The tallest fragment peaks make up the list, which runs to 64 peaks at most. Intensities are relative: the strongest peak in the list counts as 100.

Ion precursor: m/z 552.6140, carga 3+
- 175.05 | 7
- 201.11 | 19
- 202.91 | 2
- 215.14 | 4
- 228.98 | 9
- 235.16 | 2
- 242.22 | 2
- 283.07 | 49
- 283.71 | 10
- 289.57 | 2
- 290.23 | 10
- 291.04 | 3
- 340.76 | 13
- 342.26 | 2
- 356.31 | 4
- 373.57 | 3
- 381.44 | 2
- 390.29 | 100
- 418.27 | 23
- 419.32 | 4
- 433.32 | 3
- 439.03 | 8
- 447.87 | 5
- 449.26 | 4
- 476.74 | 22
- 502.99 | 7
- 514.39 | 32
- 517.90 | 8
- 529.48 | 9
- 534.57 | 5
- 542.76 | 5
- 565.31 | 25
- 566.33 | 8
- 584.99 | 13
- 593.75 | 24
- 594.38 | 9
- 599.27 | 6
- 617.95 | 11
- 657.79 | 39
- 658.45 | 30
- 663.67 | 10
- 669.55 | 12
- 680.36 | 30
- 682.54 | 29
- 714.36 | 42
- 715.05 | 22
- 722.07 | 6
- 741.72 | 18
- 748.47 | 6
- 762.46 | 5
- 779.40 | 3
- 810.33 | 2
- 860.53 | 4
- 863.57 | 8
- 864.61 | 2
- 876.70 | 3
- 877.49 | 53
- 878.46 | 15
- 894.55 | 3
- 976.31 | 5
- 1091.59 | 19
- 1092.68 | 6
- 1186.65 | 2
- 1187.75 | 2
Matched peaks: y1 at 175.05, y2 at 290.23, y3 at 418.27, y4 at 565.31, y4^2 at 283.07, y5 at 680.36, y5^2 at 340.76, y6 at 779.40, y6^2 at 390.29, y7 at 894.55, y7^2 at 447.87, y8^2 at 529.48, y9 at 1186.65, y9^2 at 593.75, y10^2 at 657.79, y11^2 at 714.36, y11^3 at 476.74, y12^3 at 514.39, b3 at 342.26, b5 at 599.27, b7 at 877.49, b9 at 1091.59, b12^2 at 741.72, y9-18^2 at 584.99, a2 at 201.11, y3 M+1 at 419.32, y4 M+1 at 566.33, b7 M+1 at 878.46, b9 M+1 at 1092.68
Possible sequences:
- DLLKEYDVDFKDR - very strong, 99%
Modified residues: none
Elemental formula: C74H114N18O25
Error: -0.0 ppm
Bonds covered: 12 of 12
Residues whose order the peaks leave open: none

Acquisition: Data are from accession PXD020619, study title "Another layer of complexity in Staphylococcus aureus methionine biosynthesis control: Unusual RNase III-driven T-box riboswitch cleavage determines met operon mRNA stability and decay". The sample is from Staphylococcus aureus subsp. aureus str. Newman. The study examines how a T-box riboswitch and RNase III/RNase J-mediated RNA decay control the methionine biosynthesis operon metICFE-mdh in Staphylococcus aureus. For proteomics, bacteria grown in chemically defined medium without methionine were given methionine and sampled over time, both for label-free protein quantification and for protein half-life determination by a SILAC-style heavy/light arginine and lysine medium switch. Sample details: strain: Newman; material: cells; medium: chemically defined medium without methionine; treatment: methionine addition after methionine deprivation; dose: 10 mM methionine. The peptides come from proteins digested with trypsin. Fragment masses are of low resolution, good to about 0.5 m/z.